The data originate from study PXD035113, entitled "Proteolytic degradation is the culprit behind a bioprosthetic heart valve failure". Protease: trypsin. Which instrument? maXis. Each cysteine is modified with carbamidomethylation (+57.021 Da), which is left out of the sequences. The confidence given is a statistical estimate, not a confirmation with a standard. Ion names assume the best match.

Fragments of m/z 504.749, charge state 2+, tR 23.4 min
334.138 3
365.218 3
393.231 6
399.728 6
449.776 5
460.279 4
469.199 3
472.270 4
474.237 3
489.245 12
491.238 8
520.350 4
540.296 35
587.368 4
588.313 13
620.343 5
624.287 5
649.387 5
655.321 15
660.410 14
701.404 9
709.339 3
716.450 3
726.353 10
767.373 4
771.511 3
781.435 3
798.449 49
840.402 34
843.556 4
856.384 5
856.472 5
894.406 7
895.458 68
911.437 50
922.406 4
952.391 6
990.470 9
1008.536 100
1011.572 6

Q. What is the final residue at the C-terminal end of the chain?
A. Arginine, i.e. R.

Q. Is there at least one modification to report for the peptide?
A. Nope.

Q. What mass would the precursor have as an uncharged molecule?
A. Neutral mass: 1007.483 Da; formula: (m/z − 1.00728) × 2.

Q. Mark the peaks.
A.
y3 +AFR 393.23
y4 +F 540.30
y5 +D 655.32
y6 +A 726.35
y7 +N 840.40
y8 +A 911.44
b5 469.20
y6-NH3 709.34
y8-NH3 894.41
internal ADF 334.14

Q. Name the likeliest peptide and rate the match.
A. PANADFAFR
Conf.: 0.99